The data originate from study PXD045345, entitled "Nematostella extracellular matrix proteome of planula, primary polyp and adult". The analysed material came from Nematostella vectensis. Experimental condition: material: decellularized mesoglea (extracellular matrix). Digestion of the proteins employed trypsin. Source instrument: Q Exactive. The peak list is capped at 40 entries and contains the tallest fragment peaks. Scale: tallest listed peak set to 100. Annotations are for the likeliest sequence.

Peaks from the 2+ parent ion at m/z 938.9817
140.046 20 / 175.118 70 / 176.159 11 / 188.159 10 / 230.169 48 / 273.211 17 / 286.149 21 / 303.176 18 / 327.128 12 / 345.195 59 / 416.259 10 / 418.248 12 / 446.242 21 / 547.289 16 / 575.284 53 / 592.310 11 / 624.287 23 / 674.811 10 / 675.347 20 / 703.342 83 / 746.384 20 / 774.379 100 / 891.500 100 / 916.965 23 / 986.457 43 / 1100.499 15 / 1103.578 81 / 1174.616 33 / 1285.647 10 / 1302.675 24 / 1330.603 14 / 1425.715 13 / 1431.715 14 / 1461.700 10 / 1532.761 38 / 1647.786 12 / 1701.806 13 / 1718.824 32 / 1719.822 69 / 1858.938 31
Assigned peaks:
mz,ion
774.379,b5
891.500,y7
703.342,b4
1103.578,y9
175.118,y1
345.195,b1
575.284,b3
230.169,intact tag
986.457,b7
1532.761,y13
1174.616,y10
1302.675,y11
446.242,b2
286.149,y2-NH3
675.347,a4
746.384,a5
303.176,y2
547.289,a3
1100.499,b8
1431.715,y12
1330.603,b10-H2O
327.128,internal-PDN
418.248,a2
416.259,y3
1461.700,b11
1285.647,y11-NH3
Peptide call: [TMT6plex]-DTEQAPDNFTLIQR (0.99)
Modifications: a TMT 6/10/11-plex tag on the N-terminus; Monoisotopic mass: 1875.9529 Da; Mass error: -2.2 ppm; Backbone bonds with an ion: 10 of 13; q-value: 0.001; Protein: Signal transducer and activator of transcription (NEMVEDRAFT_v1g241935, A7S084); Taxon: Nematostella vectensis; Neutral mass: 1875.949 Da